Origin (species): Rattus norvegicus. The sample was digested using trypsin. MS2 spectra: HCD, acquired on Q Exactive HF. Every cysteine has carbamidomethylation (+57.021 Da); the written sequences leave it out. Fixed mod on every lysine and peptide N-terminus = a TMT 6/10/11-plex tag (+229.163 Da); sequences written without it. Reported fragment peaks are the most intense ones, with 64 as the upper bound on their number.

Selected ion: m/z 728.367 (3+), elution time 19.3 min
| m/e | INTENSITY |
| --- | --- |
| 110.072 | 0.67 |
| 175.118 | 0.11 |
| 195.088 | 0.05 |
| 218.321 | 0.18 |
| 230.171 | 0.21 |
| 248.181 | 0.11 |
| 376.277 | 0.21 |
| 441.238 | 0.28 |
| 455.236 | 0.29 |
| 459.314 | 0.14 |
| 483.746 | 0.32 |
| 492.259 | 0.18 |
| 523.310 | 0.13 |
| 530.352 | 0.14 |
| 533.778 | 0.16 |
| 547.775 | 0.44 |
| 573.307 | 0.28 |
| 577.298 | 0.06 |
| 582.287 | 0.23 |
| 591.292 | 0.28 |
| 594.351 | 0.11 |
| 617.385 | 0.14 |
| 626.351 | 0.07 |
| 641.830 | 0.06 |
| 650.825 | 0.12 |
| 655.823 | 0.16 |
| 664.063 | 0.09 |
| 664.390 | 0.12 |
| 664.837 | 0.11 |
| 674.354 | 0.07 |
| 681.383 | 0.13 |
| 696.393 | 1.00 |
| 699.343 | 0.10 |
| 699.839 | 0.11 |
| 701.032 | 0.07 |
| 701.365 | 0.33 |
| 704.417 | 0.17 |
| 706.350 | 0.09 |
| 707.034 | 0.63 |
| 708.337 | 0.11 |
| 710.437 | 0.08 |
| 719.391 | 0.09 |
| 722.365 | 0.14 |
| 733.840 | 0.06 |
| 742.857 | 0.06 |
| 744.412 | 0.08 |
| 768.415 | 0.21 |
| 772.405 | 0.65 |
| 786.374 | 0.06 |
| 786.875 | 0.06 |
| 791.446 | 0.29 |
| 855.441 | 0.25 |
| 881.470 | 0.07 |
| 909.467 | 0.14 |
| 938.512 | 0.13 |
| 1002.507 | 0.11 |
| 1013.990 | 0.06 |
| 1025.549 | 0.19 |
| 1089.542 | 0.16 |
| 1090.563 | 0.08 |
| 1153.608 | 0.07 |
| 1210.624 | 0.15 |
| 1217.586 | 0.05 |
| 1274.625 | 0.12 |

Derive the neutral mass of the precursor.
The neutral mass is 2182.079 Da, from (m/z − 1.00728) × 3.

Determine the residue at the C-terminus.
Lysine [K].

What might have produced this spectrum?
  EVDQAHGQSFSSSAM[Oxidation]K | 0.99

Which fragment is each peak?
y1 at 376.277, y2 at 523.310, y3 at 594.351, y4 at 681.383, y5 at 768.415, y6 at 855.441, y7 at 1002.507, y8 at 1089.542, y9 at 1217.586, y10 at 1274.625, y11++ at 706.350, b3 at 573.307, b4 at 701.365, b5 at 772.405, b6 at 909.467, b6++ at 455.236, b7++ at 483.746, b8++ at 547.775, b9++ at 591.292, b10++ at 664.837, b11++ at 708.337, y2-CH4SO at 459.314, y3-CH4SO at 530.352, y4-CH4SO at 617.385, y5-CH4SO at 704.417, y6-CH4SO at 791.446, y7-CH4SO at 938.512, y8-CH4SO at 1025.549, y9-CH4SO at 1153.608, y10-CH4SO at 1210.624, b9-H2O++ at 582.287, b10-H2O++ at 655.823, b11-H2O++ at 699.343, b11-NH3++ at 699.839, b12-H2O++ at 742.857, b13-H2O++ at 786.374, b13-NH3++ at 786.875, a5 at 744.412, a6 at 881.470, precursor-CH4SO+++ at 707.034, precursor-H2O+++ at 722.365, internal HG at 195.088, imm. H at 110.072, tag ion at 230.171